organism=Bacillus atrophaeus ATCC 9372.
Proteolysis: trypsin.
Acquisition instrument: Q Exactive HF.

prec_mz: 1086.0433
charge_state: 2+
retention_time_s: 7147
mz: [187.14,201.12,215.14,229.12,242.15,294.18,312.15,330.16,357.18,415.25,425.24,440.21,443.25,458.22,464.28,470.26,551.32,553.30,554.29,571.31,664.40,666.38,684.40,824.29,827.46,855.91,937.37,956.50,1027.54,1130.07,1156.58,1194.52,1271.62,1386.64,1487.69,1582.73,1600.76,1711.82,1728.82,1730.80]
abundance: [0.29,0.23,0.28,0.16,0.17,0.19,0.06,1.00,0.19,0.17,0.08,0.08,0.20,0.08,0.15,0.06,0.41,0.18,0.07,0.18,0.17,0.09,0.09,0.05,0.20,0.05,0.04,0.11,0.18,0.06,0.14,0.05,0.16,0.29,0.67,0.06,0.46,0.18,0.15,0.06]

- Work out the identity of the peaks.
  m/z 294.18: y2
m/z 464.28: y4
m/z 551.32: y5
m/z 664.40: y6
m/z 827.46: y7
m/z 956.50: y8
m/z 1027.54: y9
m/z 1156.58: y10
m/z 1271.62: y11
m/z 1386.64: y12
m/z 1487.69: y13
m/z 1600.76: y14
m/z 1728.82: y15
m/z 215.14: b2
m/z 330.16: b3
m/z 443.25: b4
m/z 571.31: b5
m/z 855.91: y15-H2O++
m/z 312.15: b3-H2O
m/z 425.24: b4-H2O
m/z 553.30: b5-H2O
m/z 666.38: b6-H2O
m/z 187.14: a2
m/z 415.25: a4
m/z 201.12: int IS
m/z 229.12: int LD
m/z 242.15: int IQ
m/z 357.18: int DIQ
m/z 458.22: int QLTD
m/z 470.26: int LDIQ

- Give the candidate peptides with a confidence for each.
  TLDIQLTDDEAEYISGIFK
Match confidence: confident
Competing matches: none

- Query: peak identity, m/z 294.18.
  You are looking at y2 at m/z 294.18, which corresponds to the last 2 residues (FK), charge 1+.